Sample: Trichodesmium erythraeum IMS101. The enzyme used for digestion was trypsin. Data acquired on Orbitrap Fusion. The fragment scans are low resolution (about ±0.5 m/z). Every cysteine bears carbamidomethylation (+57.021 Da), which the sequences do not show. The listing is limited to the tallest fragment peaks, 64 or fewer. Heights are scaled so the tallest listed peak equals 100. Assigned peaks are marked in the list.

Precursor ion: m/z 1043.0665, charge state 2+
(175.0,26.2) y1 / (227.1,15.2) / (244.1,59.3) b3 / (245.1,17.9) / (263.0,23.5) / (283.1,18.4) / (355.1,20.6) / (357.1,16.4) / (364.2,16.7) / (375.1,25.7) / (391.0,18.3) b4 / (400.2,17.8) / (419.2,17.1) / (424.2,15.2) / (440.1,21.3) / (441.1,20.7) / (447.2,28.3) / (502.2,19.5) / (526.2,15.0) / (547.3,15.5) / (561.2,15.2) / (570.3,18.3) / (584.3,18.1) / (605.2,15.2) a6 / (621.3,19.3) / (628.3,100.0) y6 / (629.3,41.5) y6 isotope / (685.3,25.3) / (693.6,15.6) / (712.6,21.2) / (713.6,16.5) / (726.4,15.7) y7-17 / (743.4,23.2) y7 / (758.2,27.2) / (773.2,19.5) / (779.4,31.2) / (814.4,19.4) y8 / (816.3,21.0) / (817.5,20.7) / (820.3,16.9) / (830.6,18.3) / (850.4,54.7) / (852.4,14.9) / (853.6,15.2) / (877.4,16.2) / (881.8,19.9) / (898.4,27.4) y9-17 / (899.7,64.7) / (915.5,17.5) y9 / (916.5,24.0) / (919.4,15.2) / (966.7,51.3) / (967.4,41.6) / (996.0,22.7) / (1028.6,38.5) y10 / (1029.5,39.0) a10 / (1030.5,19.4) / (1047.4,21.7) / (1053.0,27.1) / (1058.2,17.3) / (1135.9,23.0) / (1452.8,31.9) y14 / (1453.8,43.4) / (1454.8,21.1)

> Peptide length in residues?
Number of residues: 20.

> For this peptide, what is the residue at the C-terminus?
R, arginine.

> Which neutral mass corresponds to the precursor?
Neutral mass = 2 × (m/z − 1.00728) = 2084.118 Da.

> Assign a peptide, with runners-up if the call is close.
GADFIEPDLVITADGVLIAR
Probability: 99%